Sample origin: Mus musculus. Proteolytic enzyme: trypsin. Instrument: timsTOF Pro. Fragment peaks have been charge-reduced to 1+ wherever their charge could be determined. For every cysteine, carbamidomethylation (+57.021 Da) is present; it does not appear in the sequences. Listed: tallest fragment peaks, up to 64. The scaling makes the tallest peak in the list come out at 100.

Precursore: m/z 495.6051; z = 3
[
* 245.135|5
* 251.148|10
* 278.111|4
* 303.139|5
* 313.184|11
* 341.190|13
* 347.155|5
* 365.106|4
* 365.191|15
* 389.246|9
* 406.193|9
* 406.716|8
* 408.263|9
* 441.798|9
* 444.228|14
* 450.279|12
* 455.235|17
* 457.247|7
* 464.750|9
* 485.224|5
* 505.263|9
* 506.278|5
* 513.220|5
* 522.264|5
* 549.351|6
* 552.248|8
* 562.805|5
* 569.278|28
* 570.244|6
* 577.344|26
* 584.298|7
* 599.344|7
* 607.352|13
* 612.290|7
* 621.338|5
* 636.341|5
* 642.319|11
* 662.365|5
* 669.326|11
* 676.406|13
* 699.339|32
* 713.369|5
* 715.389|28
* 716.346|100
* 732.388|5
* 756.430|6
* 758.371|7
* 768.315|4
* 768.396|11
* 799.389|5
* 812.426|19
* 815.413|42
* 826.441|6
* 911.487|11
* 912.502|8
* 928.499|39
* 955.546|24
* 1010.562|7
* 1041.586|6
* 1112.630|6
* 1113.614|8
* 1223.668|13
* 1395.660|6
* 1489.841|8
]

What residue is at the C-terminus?
K (lysine).

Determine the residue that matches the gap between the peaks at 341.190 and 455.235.
A difference of 114.045 is observed; it matches asparagine (N), residue mass 114.043.

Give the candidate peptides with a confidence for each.
MIQAILVFNNHGK
ID confidence: high

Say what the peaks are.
{"245.135": "b2", "313.184": "internal IQA", "341.190": "y3", "444.228": "b4", "455.235": "y4", "464.750": "y8^2", "513.220": "internal FNNH", "552.248": "y5-NH3", "569.278": "y5", "716.346": "y6", "815.413": "y7", "928.499": "y8", "1041.586": "y9", "1112.630": "y10", "1223.668": "y11-NH3"}

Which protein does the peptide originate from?
AP-3 complex subunit sigma-2 (Ap3s2, Q8BSZ2), residues 1 to 13.

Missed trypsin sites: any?
None were missed.

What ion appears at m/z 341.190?
m/z 341.190 corresponds to y3, i.e. the last 3 residues (HGK), charge 1+.